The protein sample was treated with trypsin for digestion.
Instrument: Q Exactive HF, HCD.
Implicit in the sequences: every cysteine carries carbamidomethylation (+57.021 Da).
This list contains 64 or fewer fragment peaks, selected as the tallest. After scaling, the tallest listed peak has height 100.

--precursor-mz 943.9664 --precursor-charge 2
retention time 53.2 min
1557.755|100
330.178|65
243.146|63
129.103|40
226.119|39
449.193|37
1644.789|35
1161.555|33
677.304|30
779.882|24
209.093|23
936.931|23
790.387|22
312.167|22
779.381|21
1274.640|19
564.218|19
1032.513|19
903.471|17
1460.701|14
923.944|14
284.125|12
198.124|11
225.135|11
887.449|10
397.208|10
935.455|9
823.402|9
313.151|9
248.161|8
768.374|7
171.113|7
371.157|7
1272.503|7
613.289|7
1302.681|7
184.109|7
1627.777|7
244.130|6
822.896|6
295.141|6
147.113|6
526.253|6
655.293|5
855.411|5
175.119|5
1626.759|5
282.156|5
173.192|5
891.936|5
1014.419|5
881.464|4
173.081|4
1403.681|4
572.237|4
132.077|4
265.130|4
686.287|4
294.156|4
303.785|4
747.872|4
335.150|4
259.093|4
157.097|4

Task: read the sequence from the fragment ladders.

The precursor sits at m/z 943.9664 with charge 2+, so the neutral mass is 1885.918 Da.

y series from the C-terminal end, starting value H2O + H+ (19.018):
y1 175.119: +156.101 = R
y2 335.150: +160.031 = C(+57.02)
y3 449.193: +114.043 = N
y4 564.218: +115.025 = D
y5 677.304: +113.086 = L/I
y6 790.387: +113.083 = L/I
y7 903.471: +113.084 = L/I
y8 1032.513: +129.042 = E
y9 1161.555: +129.042 = E
y10 1274.640: +113.085 = L/I
y11 1403.681: +129.041 = E
y12 1460.701: +57.020 = G
y13 1557.755: +97.054 = P
y14 1644.789: +87.034 = S
Remainder from the last y ion to MH+: 242.14 = perhaps E + L/I, or K + N (order unknown)

Reading the b ions from the N-terminus, with a proton (1.007) as the start:
b2 243.146: +242.139 = perhaps E + L/I, or K + N (order unknown)
b3 330.178: +87.032 = S
b ion 613.289: +283.111 = residues not identified by this step

So far the sequence reads {242.139}SPGELEELLLDNCR, with masses in place of the unread parts. Mass does not tell L from I, so L stands for either.

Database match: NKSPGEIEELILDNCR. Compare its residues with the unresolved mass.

242.139 = NK (calculated 242.138)
The whole peptide comes to 1885.920 Da, against 1885.918 measured.

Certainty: almost certain
Peaks accounted for: 175.119 (y1); 225.135 (b2-H2O); 226.119 (b2-NH3); 243.146 (b2); 259.093 (int. EE); 284.125 (int. PGE); 312.167 (b3-H2O); 313.151 (b3-NH3); 330.178 (b3); 335.150 (y2); 371.157 (int. SPGE); 397.208 (int. PGEI); 449.193 (y3); 526.253 (int. PGEIE); 564.218 (y4); 613.289 (b6); 655.293 (int. PGEIEE); 677.304 (y5); 779.381 (y13²⁺); 779.882 (y13²⁺ isotope); 790.387 (y6); 822.896 (y14²⁺); 823.402 (y14²⁺ isotope); 903.471 (y7); 935.455 (precursor-NH3²⁺); 1032.513 (y8); 1161.555 (y9); 1274.640 (y10); 1403.681 (y11); 1460.701 (y12); 1557.755 (y13); 1644.789 (y14)